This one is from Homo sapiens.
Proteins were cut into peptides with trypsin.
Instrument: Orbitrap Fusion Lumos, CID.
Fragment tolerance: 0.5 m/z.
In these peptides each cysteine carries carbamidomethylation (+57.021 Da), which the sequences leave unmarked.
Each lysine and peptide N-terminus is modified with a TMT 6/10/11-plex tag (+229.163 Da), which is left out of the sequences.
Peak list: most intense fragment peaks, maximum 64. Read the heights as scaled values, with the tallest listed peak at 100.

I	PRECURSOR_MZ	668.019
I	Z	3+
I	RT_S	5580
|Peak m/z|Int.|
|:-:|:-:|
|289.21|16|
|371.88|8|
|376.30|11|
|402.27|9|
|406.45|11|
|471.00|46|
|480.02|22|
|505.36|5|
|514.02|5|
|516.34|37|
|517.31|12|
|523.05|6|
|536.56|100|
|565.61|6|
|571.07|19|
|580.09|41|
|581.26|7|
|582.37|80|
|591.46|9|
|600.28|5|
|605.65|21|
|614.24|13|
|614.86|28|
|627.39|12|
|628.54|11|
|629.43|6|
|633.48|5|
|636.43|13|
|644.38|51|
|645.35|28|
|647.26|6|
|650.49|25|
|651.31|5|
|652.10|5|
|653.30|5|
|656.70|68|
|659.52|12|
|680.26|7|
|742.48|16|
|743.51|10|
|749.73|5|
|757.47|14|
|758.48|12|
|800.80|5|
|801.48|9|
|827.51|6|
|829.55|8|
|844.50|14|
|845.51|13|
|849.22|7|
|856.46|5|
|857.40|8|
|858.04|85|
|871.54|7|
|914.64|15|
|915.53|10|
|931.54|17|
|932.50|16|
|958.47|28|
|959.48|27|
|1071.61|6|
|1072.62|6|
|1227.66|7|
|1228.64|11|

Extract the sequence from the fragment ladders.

From precursor m/z 668.019 and charge 3+, the neutral mass comes to 2001.035 Da.

y series read C-terminus first; origin at water plus a proton (19.018):
y2 289.21: +270.19 = a gap, perhaps N + R
y3 402.27: +113.06 = L/I
y4 516.34: +114.07 = N
y5 644.38: +128.04 = Q
y6 757.47: +113.09 = L/I
y7 844.50: +87.03 = S
y8 931.54: +87.04 = S
End of the y ladder to MH+: 1070.50 = residues not identified by this step

b series (read from the N-terminus; start 1.007, a proton):
b 600.28: +599.27 = residues not identified by this step
b 742.48: +142.20 = perhaps A + A
b 829.55: +87.07 = S
b 958.47: +128.92 = E
b 1071.61: +113.14 = L/I

Combined: {599.27}{142.20}SELSSLQNL{270.19}. These steps give only the mass of each gap. Any L could be I.

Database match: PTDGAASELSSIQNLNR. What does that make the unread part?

599.27 Da is [+229.1629]-PTDG, whose residues add up to 599.312.
142.20 Da is AA, whose residues add up to 142.074.
270.19 Da is NR, whose residues add up to 270.144.
Peptide mass: 2001.033 Da (calculated).

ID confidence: high, 99%
Fragment annotation: [(289.21, "y2"), (402.27, "y3"), (471.00, "b8-H2O++"), (480.02, "b8++"), (514.02, "y9-H2O++"), (516.34, "y4"), (517.31, "y4 13C"), (523.05, "y9++"), (536.56, "b9++"), (571.07, "b10-H2O++"), (580.09, "b10++"), (582.37, "b4-H2O"), (600.28, "b4"), (627.39, "y5-NH3"), (644.38, "y5"), (645.35, "y5 13C"), (742.48, "b6"), (757.47, "y6"), (827.51, "y7-NH3"), (829.55, "b7"), (844.50, "y7"), (857.40, "b15++"), (914.64, "b16++"), (931.54, "y8"), (958.47, "b8"), (1071.61, "b9"), (1227.66, "b11-H2O")]